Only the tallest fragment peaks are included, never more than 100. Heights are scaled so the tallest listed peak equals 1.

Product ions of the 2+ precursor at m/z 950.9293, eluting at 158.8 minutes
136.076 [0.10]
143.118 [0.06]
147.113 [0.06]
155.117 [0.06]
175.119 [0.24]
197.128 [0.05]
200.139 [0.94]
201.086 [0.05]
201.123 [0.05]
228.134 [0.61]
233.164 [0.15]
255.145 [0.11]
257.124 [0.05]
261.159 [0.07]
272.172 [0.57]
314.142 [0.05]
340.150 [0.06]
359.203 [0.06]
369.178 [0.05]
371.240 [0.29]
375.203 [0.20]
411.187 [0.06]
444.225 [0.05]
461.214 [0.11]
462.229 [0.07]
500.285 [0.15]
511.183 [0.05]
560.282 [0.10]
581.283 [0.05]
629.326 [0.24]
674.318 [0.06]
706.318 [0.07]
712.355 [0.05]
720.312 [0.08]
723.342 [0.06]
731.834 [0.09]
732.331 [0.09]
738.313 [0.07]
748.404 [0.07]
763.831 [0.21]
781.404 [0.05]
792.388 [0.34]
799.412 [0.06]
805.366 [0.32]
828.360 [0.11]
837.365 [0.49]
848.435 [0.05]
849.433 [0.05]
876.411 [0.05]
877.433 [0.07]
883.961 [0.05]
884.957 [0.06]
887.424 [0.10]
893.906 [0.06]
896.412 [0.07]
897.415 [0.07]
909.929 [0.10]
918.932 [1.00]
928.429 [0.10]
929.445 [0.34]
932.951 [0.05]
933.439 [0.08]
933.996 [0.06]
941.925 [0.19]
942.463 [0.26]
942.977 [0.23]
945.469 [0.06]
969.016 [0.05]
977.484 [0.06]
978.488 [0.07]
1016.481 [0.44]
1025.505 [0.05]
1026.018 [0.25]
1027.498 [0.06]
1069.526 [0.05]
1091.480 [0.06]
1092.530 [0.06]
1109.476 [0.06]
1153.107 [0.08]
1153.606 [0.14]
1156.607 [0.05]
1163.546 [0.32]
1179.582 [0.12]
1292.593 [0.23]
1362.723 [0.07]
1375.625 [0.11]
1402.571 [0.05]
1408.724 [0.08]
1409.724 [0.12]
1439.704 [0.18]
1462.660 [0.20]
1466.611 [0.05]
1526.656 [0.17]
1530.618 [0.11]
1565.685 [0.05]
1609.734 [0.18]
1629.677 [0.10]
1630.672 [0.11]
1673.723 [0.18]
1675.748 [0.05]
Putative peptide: (cam)-GIFSM(ox)EFSHYEEVPR
How sure: 0.85
Alternatives: nothing close
Elemental formula: C85H121N21O27S
Precursor mass error: -1.1 ppm
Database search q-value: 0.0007
Ion assignments:
918.932 → p-64(2+)
200.139 → a2
228.134 → b2
272.172 → y2
837.365 → y13(2+)
1016.481 → y8
929.445 → y7
792.388 → y6
805.366 → y13-64(2+)
1163.546 → y9
371.240 → y3
175.119 → y1
629.326 → y5
1292.593 → y10
763.831 → y12(2+)
375.203 → b3
1462.660 → y12-64
941.925 → p-18(2+)
1609.734 → y13-64
1673.723 → y13
1526.656 → y12
500.285 → y4
233.164 → internal-IF-28
1630.672 → b13 iso1
1375.625 → y11-64
255.145 → y2-17
1530.618 → b12
828.360 → y13-18(2+)
1629.677 → b13
136.076 → imm. Y
732.331 → y12-64(2+) iso1
731.834 → y12-64(2+)
720.312 → y11(2+)
261.159 → internal-IF
738.313 → b6
1109.476 → b9
893.906 → y14(2+)
674.318 → b6-64
1565.685 → b13-64
444.225 → b4-18
197.128 → internal-VP
1466.611 → b12-64
511.183 → internal-FSM(ox)E

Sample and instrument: Enzyme: trypsin. Acquisition: HCD on Q Exactive.